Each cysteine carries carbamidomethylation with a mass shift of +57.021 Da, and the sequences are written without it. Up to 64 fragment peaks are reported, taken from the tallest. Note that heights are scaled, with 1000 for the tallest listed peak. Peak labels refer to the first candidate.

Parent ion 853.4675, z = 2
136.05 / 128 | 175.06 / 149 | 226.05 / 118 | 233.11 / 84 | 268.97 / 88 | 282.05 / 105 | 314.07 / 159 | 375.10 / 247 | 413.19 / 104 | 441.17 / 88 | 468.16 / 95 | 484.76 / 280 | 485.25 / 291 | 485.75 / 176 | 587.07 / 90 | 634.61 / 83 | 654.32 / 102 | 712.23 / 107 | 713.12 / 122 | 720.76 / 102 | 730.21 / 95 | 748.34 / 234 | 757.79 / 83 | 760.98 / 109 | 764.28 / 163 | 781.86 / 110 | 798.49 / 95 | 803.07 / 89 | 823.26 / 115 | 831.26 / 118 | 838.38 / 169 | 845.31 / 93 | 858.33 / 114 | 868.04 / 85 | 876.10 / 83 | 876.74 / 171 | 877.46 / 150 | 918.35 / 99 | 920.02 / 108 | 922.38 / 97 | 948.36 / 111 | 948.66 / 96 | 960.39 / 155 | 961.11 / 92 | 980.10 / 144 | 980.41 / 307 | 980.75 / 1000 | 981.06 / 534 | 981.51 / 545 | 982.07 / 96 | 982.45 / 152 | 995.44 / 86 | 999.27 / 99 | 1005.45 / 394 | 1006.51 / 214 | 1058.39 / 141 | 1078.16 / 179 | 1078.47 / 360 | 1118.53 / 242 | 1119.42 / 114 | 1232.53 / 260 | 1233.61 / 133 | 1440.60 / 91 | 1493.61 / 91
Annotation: 136.05 [immonium Y], 175.06 [y1], 764.28 [y6], 877.46 [y7], 948.36 [y8], 1005.45 [y9], 1006.51 [y9 iso1], 1118.53 [y10], 1119.42 [y10 iso1], 1232.53 [y11], 1233.61 [y11 iso1]
Best match: VNPYNLGALIALYER
ID confidence: 0.90
Mods: none; Error: +0.3 ppm; Explained intensity: 19%; Species: Trichodesmium erythraeum; Measured neutral mass: 1704.920 Da

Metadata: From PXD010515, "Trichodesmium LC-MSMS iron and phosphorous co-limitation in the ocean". Species of origin: Trichodesmium erythraeum IMS101. Sample details: strain: IMS101. Cleavage enzyme: trypsin. Instrument | Orbitrap Fusion. The fragment scans are low resolution (about ±0.5 m/z).